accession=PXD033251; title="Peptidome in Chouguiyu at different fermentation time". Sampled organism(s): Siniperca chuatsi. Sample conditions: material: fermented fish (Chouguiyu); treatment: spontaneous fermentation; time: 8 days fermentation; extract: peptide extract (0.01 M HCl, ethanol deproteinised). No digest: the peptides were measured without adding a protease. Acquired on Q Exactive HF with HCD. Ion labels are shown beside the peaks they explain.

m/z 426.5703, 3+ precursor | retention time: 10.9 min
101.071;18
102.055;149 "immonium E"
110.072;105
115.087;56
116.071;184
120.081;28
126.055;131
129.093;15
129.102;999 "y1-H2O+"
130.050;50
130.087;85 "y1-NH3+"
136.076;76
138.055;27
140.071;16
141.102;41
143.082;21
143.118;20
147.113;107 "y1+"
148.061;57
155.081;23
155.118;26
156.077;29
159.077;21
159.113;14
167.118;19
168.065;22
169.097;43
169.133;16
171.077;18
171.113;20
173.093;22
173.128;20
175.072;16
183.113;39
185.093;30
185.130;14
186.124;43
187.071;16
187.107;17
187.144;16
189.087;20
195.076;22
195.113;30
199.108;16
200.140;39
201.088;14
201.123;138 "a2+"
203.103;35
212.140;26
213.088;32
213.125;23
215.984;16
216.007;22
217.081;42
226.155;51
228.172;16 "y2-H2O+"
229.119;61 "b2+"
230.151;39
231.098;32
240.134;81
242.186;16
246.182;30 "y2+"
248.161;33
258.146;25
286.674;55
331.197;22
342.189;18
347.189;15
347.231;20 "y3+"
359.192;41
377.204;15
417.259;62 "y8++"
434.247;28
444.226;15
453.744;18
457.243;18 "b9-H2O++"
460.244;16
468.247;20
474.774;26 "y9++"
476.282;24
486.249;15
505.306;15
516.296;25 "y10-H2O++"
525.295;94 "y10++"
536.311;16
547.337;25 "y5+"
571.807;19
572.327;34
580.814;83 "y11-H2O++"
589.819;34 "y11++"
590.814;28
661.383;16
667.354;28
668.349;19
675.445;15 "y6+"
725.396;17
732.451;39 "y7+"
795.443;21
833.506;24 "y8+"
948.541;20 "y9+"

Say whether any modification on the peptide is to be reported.
No modifications to list.

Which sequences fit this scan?
VETDTGKTVTVK [0.99]

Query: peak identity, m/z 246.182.
Ion: y2+. m/z: 246.182. Corresponds to the last 2 residues (VK), charge 1+.

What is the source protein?
Fast skeletal muscle myosin heavy chain isoform 2 (G0YU49), residues 62 to 73; number of other genes with the same peptide: 4.